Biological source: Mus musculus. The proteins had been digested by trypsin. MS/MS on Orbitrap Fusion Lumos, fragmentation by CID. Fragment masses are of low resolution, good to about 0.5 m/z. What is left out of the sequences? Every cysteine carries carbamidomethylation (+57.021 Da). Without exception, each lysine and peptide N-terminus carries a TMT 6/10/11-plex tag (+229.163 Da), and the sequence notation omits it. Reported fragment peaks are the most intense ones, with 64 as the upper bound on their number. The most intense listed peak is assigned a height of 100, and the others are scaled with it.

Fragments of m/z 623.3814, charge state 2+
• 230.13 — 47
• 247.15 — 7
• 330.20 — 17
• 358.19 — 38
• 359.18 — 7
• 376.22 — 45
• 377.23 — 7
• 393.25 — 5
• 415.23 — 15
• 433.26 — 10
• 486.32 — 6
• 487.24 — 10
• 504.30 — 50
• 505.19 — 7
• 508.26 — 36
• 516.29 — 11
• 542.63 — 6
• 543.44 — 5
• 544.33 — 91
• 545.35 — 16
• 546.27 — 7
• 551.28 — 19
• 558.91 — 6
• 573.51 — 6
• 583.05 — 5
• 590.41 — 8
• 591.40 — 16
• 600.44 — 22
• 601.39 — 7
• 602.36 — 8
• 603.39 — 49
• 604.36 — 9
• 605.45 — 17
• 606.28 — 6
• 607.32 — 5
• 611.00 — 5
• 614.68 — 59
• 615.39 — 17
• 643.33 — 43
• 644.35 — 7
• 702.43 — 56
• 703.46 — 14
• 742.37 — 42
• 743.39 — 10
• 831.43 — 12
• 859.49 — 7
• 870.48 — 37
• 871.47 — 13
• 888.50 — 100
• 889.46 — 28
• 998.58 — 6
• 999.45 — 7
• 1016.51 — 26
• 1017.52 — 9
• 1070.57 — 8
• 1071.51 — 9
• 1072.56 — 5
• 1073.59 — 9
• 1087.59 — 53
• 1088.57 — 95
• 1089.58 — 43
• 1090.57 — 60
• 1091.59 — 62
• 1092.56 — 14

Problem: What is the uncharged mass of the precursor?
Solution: 1244.748 Da [(m/z − 1.00728) × 2].

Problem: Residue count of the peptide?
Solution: Number of residues: 7.

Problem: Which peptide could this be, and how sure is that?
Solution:
- QGEVVQK | 99%

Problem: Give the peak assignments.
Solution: 330.20 = a1, 358.19 = b1, 376.22 = y1, 377.23 = y1 isotope, 415.23 = b2, 486.32 = y2-H2O, 487.24 = y2-NH3, 504.30 = y2, 505.19 = y2 isotope, 516.29 = a3, 544.33 = b3, 545.35 = b3 isotope, 603.39 = y3, 604.36 = y3 isotope, 614.68 = precursor-H2O^2, 643.33 = b4, 644.35 = b4 isotope, 702.43 = y4, 703.46 = y4 isotope, 742.37 = b5, 743.39 = b5 isotope, 831.43 = y5, 870.48 = b6, 888.50 = y6, 889.46 = y6 isotope